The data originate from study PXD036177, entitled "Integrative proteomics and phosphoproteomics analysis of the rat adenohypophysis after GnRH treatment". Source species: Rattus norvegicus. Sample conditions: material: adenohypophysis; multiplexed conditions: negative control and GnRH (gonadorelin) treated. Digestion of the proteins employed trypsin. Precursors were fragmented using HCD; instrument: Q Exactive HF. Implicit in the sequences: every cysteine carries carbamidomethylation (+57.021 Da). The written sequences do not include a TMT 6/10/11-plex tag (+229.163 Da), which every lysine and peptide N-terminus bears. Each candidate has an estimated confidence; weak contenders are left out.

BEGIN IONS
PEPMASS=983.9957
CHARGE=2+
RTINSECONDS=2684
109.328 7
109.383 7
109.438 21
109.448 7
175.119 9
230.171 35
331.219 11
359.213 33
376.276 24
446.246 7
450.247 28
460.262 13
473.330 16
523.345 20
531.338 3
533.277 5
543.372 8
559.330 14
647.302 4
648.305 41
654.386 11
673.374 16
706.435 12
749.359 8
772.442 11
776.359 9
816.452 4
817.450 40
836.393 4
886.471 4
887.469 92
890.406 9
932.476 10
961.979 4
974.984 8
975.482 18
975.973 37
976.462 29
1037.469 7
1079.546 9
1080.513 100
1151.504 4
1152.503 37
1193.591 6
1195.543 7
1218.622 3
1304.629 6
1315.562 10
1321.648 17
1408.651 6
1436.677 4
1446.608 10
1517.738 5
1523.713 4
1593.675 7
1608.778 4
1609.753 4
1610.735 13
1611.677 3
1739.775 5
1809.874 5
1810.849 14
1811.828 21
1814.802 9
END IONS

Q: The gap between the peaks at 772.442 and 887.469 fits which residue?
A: Taking the difference yields 115.027, in agreement with aspartate (D), residue mass 115.027.

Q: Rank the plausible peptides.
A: ETVNVDPFSPSDQFR
Probability correct: 99%

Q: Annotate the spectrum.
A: 175.119 y1, 230.171 tag ion, 331.219 a1, 359.213 b1, 450.247 y3, 460.262 b2, 531.338 a3, 559.330 b3, 673.374 b4, 749.359 y6, 772.442 b5, 836.393 y7, 887.469 b6, 974.984 precursor-H2O++, 975.482 precursor-NH3++, 1080.513 y9, 1195.543 y10, 1218.622 b9, 1408.651 y12, 1517.738 b12, 1608.778 y14

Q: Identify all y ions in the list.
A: y1, y3, y6, y7, y9, y10, y12 and y14.